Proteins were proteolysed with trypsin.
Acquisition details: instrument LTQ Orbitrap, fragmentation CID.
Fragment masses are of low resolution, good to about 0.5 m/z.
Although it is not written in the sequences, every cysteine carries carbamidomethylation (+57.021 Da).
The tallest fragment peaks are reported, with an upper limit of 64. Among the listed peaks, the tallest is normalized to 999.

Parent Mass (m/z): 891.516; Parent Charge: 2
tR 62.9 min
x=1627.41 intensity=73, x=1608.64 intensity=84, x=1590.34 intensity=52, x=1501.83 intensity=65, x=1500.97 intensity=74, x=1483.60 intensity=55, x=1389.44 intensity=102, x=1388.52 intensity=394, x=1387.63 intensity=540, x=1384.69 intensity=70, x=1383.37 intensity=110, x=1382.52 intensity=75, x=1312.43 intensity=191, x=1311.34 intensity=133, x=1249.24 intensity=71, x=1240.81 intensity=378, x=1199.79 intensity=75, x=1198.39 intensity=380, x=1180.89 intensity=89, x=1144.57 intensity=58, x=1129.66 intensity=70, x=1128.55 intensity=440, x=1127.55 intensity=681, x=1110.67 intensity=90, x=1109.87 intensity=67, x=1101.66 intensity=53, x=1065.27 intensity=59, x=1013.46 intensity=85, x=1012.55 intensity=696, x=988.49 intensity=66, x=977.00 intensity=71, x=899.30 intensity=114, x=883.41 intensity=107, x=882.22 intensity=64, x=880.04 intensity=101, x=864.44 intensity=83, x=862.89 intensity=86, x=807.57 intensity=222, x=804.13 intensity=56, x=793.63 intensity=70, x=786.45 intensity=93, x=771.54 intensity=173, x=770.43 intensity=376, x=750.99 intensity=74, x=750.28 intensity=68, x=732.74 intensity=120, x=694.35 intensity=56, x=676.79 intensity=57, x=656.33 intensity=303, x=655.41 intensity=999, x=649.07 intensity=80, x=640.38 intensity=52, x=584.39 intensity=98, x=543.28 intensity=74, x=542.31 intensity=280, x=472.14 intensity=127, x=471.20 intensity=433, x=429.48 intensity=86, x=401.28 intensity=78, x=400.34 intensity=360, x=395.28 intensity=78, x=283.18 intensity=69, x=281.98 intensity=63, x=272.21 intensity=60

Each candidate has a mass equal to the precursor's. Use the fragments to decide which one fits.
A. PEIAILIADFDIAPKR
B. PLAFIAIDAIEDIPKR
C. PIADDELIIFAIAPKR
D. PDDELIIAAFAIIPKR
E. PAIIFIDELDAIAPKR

Option: E; peptide: PAIIFIDELDAIAPKR.

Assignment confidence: 0.99
Fragment matches: {"y(3)": 400.34, "y(4)": 471.20, "y(5)": 584.39, "y(9)": 1012.55, "y(10)": 1127.55, "y(11)": 1240.81, "y(12)": 1387.63, "y(12)^2+": 694.35, "y(13)^2+": 750.99, "y(14)^2+": 807.57, "b(4)": 395.28, "b(5)": 542.31, "y(6) or b(6)": 655.41, "y(7) or b(7)": 770.43, "y(3) iso1": 401.28, "y(4) iso1": 472.14, "b(5) iso1": 543.28, "y(9) iso1": 1013.46, "y(10) iso1": 1128.55, "y(12) iso1": 1388.52}